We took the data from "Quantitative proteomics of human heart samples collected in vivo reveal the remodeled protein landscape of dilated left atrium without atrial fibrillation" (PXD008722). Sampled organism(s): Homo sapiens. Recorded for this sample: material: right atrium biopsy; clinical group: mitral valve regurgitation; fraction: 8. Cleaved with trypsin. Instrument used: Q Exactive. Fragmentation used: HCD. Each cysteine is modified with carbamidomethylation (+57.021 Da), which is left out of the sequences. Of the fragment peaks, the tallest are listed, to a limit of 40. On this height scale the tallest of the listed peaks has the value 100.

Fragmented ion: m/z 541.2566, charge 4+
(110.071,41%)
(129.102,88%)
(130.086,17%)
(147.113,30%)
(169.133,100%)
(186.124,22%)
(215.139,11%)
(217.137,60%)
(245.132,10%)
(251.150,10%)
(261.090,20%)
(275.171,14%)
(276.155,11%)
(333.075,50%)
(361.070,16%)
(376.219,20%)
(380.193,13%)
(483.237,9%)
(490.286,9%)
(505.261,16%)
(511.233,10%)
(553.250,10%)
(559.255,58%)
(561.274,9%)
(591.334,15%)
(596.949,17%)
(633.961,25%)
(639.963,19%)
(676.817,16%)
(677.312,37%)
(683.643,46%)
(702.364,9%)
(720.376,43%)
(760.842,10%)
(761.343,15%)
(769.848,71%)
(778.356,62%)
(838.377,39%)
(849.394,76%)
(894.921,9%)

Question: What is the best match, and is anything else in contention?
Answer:
1. LMELHGEGSSSGKATGDETGAK (99%)

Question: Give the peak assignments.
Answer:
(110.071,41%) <imm H>
(129.102,88%) <y1-H2O>
(130.086,17%) <y1-NH3>
(147.113,30%) <y1>
(169.133,100%) <?>
(186.124,22%) <int(GK)>
(215.139,11%) <?>
(217.137,60%) <a2>
(245.132,10%) <b2>
(251.150,10%) <int(LH)>
(261.090,20%) <int(ME)>
(275.171,14%) <y3>
(276.155,11%) <?>
(333.075,50%) <?>
(361.070,16%) <?>
(376.219,20%) <y4>
(380.193,13%) <int(ELH)>
(483.237,9%) <?>
(490.286,9%) <?>
(505.261,16%) <y5>
(511.233,10%) <int(MELH)>
(553.250,10%) <b17³⁺>
(559.255,58%) <y18³⁺>
(561.274,9%) <y12²⁺>
(591.334,15%) <?>
(596.949,17%) <y19³⁺>
(633.961,25%) <?>
(639.963,19%) <y20³⁺>
(676.817,16%) <y15²⁺>
(677.312,37%) <y7>
(683.643,46%) <y21³⁺>
(702.364,9%) <?>
(720.376,43%) <?>
(760.842,10%) <y17-H2O²⁺>
(761.343,15%) <y17-H2O²⁺ 13C>
(769.848,71%) <y17²⁺>
(778.356,62%) <y8>
(838.377,39%) <y18²⁺>
(849.394,76%) <y9>
(894.921,9%) <y19²⁺>

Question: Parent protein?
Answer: Small ribosomal subunit protein eS1 (RPS3A, P61247), residues 228 to 249.